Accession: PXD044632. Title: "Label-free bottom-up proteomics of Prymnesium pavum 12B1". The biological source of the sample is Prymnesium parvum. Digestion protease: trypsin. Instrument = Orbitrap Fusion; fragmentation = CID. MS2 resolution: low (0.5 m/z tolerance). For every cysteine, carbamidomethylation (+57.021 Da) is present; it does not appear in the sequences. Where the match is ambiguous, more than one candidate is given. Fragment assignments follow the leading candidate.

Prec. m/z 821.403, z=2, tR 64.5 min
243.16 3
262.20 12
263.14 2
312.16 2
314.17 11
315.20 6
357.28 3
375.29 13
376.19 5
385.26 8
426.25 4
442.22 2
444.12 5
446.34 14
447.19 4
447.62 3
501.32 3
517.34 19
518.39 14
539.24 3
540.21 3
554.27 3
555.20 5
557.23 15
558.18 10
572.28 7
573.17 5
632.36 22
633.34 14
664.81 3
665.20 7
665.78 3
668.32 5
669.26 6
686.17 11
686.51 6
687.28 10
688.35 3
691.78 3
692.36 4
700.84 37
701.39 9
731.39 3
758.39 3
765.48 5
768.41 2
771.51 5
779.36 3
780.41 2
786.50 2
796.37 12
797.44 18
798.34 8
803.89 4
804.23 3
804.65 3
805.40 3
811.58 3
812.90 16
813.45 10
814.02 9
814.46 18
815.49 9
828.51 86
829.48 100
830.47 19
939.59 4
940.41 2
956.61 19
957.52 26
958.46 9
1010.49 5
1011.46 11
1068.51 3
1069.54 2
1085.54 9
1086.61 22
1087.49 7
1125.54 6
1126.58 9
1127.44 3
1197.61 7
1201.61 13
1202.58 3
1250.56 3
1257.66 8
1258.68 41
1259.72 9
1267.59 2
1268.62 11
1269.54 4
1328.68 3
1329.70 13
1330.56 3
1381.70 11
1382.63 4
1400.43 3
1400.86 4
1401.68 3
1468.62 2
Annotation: y2 262.20 | y3 375.29 | y4 446.34 | y5 517.34 | y6 632.36 | y7 731.39 | y8 828.51 | y9 956.61 | y10 1085.54 | y12 1257.66 | y13 1328.68 | y14(2+) 700.84 | b2 243.16 | b3 314.17 | b4 385.26 | b5 442.22 | b6 557.23 | b8 814.46 | b10 1010.49 | b11 1125.54 | b13 1267.59 | y9-NH3 939.59 | y10-NH3 1068.51 | y14-H2O 1381.70 | b6-H2O 539.24 | b7-H2O 668.32 | b8-H2O 796.37 | b8-NH3 797.44 | b13-NH3 1250.56 | y4 iso1 447.19 | b8-NH3 iso1 798.34 | b8 iso1 815.49 | y9-NH3 iso1 940.41 | y10-NH3 iso1 1069.54
Sequence: IEAAGDEQPVDAALSR
ID confidence: 0.99
Monoisotopic mass: 1640.8006 Da | Share of listed intensity explained: 42% | Backbone bonds with an ion: 13 of 15 | Protein: Uncharacterized protein (AB1Y20_006109, A0AB34J475) | Residues: 158-173 | Taxon: Prymnesium parvum | Precursor neutral mass: 1640.791 Da